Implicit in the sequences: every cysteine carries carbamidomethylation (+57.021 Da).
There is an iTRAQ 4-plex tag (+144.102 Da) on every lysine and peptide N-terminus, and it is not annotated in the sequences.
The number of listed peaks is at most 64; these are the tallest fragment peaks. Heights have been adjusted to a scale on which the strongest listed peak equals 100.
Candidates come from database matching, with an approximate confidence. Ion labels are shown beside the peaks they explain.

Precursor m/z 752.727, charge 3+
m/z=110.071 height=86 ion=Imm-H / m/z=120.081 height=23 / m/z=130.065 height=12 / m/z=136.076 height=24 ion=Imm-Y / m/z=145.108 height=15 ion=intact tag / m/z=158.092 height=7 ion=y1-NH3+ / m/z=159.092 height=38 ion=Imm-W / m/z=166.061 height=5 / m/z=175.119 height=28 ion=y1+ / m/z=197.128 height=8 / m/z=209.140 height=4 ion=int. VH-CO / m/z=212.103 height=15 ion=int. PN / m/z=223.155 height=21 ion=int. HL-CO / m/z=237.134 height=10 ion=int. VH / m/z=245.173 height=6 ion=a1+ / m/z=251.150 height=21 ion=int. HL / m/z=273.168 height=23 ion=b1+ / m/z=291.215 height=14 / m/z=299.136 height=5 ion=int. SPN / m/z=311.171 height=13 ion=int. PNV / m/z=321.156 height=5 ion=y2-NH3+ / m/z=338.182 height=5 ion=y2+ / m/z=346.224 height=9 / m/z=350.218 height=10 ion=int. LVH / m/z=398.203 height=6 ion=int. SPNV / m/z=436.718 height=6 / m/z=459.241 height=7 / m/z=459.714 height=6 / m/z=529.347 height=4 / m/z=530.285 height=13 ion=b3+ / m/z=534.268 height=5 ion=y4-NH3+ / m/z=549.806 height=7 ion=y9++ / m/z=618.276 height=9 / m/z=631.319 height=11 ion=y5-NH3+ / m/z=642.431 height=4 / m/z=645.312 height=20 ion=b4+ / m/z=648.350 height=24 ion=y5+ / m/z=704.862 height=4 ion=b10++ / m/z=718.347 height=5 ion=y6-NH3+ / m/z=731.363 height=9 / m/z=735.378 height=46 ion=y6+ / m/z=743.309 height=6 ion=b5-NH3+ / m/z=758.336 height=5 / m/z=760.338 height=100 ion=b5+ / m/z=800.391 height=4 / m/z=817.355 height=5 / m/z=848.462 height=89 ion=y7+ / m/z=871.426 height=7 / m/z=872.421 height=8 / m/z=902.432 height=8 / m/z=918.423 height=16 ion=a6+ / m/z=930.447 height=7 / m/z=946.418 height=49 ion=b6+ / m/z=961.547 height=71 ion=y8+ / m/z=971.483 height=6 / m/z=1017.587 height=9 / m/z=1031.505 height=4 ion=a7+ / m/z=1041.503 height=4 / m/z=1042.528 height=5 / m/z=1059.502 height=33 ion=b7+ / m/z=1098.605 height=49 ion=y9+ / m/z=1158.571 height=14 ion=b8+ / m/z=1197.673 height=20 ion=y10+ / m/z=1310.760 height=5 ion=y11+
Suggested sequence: QWADDWLVHLISPNVYR 99%
Modifications: only the fixed ones; Molecular formula: C103[13C]3H154N27[15N]O27; Share of listed intensity explained: 83%; Bond coverage: 13 of 16; Order not shown by the fragments: W2-A3, P13-V15

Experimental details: The sample derives from Mus musculus. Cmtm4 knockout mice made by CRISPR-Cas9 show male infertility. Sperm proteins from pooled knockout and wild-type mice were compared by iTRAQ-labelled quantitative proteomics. The sample: material: sperm; itraq mix: Cmtm4 knockout and wild type. enzyme=trypsin. Run on Q Exactive.